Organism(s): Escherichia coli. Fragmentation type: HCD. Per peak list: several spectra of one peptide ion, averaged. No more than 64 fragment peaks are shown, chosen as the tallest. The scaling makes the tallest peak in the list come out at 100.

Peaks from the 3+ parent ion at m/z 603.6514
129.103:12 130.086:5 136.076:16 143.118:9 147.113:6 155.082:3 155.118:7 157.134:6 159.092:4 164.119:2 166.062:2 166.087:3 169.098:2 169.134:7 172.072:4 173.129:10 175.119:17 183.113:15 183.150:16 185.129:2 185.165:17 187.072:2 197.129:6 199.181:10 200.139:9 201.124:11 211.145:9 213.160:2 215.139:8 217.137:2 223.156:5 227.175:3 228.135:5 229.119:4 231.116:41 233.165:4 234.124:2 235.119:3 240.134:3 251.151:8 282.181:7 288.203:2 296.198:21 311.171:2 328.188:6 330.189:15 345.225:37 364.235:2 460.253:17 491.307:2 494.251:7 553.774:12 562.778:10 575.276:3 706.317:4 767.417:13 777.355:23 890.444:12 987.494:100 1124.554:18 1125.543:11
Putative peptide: MVVT(+27.99)LIHPIAMDDGLR - fairly confident
Theoretical neutral mass: 1807.9325 Da; Explained intensity: 67%; Cleavages seen: 12 of 15
Matched peaks:
- int(IA-CO), 157.13
- y1+, 175.12
- int(PI-CO), 183.15
- int(IA), 185.13
- int(LI-CO), 199.18
- int(VT(+27.99)-CO), 201.12
- int(PI), 211.15
- int(IH-CO), 223.16
- int(LI), 227.18
- int(VT(+27.99)), 229.12
- b2+, 231.12
- int(HP), 235.12
- int(IH), 251.15
- int(PIA), 282.18
- y2+, 288.20
- int(VVT(+27.99)), 328.19
- b3+, 330.19
- y3+, 345.23
- int(LIH), 364.24
- y4+, 460.25
- y9++, 494.25
- y10-H2O++, 553.77
- y10++, 562.78
- y5+, 575.28
- y6+, 706.32
- y7+, 777.36
- y8+, 890.44
- y9+, 987.49
- y10+, 1124.55
- y10+ isotope, 1125.54